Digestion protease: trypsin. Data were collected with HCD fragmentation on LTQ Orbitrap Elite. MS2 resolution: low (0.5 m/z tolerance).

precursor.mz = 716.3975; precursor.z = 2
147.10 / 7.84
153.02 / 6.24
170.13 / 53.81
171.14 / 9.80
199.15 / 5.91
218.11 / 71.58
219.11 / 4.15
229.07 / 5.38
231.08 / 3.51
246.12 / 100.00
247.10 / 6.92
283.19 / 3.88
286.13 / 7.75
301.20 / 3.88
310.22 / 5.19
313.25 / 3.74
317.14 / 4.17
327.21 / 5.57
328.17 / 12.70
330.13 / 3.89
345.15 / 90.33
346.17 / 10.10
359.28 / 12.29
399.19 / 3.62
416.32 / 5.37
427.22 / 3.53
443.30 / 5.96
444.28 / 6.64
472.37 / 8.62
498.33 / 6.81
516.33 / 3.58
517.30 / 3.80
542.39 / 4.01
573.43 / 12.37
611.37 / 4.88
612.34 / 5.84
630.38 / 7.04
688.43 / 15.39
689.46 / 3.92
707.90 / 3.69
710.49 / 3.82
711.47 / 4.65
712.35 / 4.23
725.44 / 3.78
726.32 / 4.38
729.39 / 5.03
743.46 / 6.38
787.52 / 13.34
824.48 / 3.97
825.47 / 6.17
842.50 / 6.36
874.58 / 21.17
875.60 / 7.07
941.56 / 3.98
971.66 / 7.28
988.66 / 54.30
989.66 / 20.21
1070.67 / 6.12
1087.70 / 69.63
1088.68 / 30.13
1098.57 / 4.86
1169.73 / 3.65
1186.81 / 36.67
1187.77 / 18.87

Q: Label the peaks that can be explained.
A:
147.10  y1
359.28  y3
472.37  y4
573.43  y5
688.43  y6
787.52  y7
874.58  y8
988.66  y9
1087.70  y10
1186.81  y11
345.15  b3
444.28  b4
971.66  y9-NH3
1070.67  y10-NH3
229.07  b2-NH3
327.21  b3-H2O
328.17  b3-NH3
427.22  b4-NH3
726.32  b7-H2O
218.11  a2
317.14  a3
416.32  a4
246.12  b2 or y2
689.46  y6 iso1
875.60  y8 iso1
989.66  y9 iso1
1088.68  y10 iso1
1187.77  y11 iso1

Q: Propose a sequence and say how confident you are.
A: NMVVNSVDTLLVK
Assignment confidence: 99%

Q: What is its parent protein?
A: Aldehyde-alcohol dehydrogenase (Ccel_3198, B8I0G2, Ruminiclostridium cellulolyticum), residues 5 to 17.

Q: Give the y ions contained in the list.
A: y1, y3, y4, y5, y6, y7, y8, y9, y10 and y11.

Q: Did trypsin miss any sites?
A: No, none.